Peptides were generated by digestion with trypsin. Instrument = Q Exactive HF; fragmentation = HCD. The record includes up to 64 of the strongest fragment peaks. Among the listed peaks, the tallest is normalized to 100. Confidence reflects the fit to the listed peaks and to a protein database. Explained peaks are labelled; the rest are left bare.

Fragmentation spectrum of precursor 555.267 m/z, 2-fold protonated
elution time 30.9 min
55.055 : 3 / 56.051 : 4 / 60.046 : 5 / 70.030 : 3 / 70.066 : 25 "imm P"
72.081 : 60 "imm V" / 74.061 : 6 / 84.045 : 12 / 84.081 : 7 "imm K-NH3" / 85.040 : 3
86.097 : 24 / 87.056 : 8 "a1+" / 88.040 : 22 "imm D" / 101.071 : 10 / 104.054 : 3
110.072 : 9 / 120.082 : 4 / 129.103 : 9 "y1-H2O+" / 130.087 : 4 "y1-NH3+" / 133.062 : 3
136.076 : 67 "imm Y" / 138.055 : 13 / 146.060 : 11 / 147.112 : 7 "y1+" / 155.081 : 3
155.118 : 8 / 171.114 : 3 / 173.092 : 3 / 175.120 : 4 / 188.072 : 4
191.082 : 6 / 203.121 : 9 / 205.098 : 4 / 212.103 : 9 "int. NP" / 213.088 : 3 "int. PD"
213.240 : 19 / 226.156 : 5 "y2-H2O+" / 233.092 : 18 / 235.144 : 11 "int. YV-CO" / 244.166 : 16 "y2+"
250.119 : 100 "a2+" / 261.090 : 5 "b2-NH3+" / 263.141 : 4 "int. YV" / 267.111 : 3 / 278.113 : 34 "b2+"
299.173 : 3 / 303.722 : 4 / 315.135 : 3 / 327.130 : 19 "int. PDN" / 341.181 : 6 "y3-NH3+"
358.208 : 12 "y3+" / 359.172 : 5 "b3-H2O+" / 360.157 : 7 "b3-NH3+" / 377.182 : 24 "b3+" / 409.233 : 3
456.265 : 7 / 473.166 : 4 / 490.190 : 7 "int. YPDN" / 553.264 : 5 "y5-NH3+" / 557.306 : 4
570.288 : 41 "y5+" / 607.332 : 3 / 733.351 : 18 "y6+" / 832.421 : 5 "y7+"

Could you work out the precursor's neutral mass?
It is 1108.519 Da, since (m/z − 1.00728) × 2 gives that value.

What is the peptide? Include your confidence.
NYVYPDNPK
Confidence: secure
Alternatives: none

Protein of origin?
Aspartyl/glutamyl-tRNA(Asn/Gln) amidotransferase subunit B (gatB, A0ABN9YS00), residues 83 to 91.

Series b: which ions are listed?
b2 and b3.

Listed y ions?
y1, y2, y3, y5, y6 and y7.

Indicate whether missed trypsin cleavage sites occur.
No.